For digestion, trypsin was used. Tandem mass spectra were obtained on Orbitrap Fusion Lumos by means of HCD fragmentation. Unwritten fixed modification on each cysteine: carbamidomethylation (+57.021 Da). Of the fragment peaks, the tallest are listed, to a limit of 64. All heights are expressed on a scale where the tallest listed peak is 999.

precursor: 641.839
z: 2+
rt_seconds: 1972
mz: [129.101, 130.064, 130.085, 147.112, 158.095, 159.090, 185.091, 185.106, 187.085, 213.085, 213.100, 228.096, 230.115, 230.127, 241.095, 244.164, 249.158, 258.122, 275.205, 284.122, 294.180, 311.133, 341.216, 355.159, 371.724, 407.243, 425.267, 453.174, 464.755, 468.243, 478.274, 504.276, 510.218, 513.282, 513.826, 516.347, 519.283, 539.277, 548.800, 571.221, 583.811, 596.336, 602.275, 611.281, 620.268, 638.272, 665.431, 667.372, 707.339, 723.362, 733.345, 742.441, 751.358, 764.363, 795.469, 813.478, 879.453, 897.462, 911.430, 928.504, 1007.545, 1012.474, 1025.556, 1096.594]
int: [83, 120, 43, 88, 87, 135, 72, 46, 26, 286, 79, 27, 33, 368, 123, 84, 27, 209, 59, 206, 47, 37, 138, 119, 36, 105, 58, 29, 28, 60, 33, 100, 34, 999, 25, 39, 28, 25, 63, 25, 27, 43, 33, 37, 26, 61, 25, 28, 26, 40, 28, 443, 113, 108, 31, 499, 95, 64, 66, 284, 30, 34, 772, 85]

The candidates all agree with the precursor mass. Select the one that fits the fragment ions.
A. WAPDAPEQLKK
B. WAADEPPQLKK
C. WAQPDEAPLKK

A; WAPDAPEQLKK.

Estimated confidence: confident
Fragment assignments: 513.282 [y9(2+)]; 1025.556 [y9]; 813.478 [y7]; 742.441 [y6]; 230.127 [a2]; 213.085 [int(PD)]; 928.504 [y8]; 258.122 [b2]; 284.122 [int(APD)]; 159.090 [immonium W]; 355.159 [int(PEQ)]; 407.243 [y7(2+)]; 504.276 [y9-18(2+)]; 147.112 [y1]; 1096.594 [y10]; 129.101 [y1-18]; 185.091 [int(PD-28)]; 548.800 [y10(2+)]; 638.272 [int(PDAPEQ)]; 468.243 [int(PEQL)]; 275.205 [y2]; 130.085 [y1-17]; 596.336 [int(PEQLK)]; 516.347 [y4]; 371.724 [y6(2+)]; 510.218 [int(PDAPE)]; 795.469 [y7-18]; 1007.545 [y9-18]; 464.755 [y8(2+)]